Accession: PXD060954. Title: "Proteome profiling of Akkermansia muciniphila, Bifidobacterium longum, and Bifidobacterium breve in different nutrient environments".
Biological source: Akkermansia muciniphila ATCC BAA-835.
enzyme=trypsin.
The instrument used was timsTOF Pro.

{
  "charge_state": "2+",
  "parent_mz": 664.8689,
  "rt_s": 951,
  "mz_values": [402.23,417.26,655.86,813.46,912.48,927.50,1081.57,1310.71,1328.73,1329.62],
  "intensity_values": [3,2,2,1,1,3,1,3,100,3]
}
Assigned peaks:
* 402.23 = y4
* 417.26 = b3
* 655.86 = prec-H2O(2+)
* 813.46 = b7
* 912.48 = y9
* 927.50 = b8
* 1081.57 = b10
* 1328.73 = prec
Candidates:
- LFRPDIANPGTK (fairly confident)
Mods: none
Chemical formula: C60H97N17O17
Theoretical neutral mass: 1327.7248 Da
Intensity explained: 94%
Backbone bonds with an ion: 4 of 11
Observed mass: 1327.723 Da
Termini: one end was not made by the enzyme
Order not fixed by the main ion series: L1-R3, P4-A7, P9-G10, T11-K12